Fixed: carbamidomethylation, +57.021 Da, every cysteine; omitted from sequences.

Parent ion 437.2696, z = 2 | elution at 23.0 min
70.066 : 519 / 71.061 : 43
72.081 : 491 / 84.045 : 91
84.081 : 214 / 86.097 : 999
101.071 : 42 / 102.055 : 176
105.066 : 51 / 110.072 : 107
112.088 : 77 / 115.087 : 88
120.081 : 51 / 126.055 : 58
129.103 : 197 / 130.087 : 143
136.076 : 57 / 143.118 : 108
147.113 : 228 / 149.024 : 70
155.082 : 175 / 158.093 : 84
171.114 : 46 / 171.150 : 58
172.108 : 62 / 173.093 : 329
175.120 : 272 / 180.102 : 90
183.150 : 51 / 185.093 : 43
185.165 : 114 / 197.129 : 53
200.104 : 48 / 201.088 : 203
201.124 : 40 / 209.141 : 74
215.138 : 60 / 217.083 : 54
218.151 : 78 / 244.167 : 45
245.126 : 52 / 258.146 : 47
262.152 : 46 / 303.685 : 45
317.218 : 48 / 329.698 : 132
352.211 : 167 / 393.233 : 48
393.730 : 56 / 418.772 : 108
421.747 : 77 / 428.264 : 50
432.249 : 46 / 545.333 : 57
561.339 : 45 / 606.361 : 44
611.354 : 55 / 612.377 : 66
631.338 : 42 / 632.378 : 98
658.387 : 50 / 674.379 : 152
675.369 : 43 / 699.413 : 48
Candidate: GIATRLSR (prob. 45%); TQRLLSR (prob. 5%)
Different peptides fit this precursor.
Measured neutral mass: 872.525 Da
Labelled peaks under the best match:
* 86.097 = imm L/I
* 175.120 = y1
* 352.211 = y6^2+
* 143.118 = a2
* 632.378 = y5
* 158.093 = y1-NH3
* 112.088 = imm R-NH3
* 612.377 = b6
* 245.126 = y2-NH3
* 428.264 = prec-H2O^2+
* 699.413 = b7
* 262.152 = y2
* 171.114 = b2

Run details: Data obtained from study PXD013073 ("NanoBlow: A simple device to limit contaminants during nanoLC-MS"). Sample source (organism): Mus musculus. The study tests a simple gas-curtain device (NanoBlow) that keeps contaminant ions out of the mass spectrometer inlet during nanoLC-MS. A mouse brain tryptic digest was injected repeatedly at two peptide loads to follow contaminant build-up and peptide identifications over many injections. Protease used: trypsin. For these measurements the instrument was Q Exactive and fragmentation was done by HCD.